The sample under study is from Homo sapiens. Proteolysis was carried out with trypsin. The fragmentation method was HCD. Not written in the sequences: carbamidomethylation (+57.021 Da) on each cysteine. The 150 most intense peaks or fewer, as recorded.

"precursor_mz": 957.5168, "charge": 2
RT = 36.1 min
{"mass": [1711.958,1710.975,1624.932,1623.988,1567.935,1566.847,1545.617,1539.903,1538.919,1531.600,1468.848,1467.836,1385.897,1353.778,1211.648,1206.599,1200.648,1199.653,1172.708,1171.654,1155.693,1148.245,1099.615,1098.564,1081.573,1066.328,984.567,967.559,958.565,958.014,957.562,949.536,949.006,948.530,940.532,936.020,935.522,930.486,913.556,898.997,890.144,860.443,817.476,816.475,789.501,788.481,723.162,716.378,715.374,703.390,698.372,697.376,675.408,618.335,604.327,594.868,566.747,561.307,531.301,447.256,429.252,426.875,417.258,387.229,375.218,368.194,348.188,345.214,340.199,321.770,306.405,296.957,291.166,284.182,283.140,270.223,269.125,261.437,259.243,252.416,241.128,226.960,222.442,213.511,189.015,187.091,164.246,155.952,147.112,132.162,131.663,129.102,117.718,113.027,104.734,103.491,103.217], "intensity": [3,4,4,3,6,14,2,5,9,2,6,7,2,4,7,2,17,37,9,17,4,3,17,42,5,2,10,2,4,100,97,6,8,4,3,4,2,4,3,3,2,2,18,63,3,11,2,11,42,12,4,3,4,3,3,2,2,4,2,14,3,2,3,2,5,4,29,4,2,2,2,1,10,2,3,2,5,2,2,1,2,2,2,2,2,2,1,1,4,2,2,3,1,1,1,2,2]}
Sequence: AFRGATVLPANTPGNVGSGK - near certain
Matched intensity: 51%
Backbone bonds with an ion: 11 of 19
From protein: Oxysterol-binding protein 1 (OSBP, P22059)
Organism: Homo sapiens
Measured neutral mass: 1913.019 Da
Residues whose order the peaks leave open: A1-R3, G4-T6, P9-A10, N11-T12, P13-G14, S18-G19
Annotation:
m/z 129.102: y1-H2O
m/z 147.112: y1
m/z 269.125: PGN internal
m/z 283.140: PAN internal
m/z 291.166: y3
m/z 348.188: y4
m/z 368.194: PGNV internal
m/z 375.218: b3
m/z 429.252: y5-H2O
m/z 447.256: y5
m/z 561.307: y6
m/z 604.327: b6
m/z 697.376: y8-H2O
m/z 703.390: b7
m/z 715.374: y8
m/z 716.378: y8 isotope
m/z 788.481: a8
m/z 816.475: b8
m/z 817.476: b8 isotope
m/z 948.530: precursor-H2O++
m/z 949.006: precursor-NH3++
m/z 984.567: b10
m/z 1081.573: b11-NH3
m/z 1098.564: y12
m/z 1171.654: a12
m/z 1199.653: b12
m/z 1200.648: b12 isotope
m/z 1211.648: y13
m/z 1566.847: b16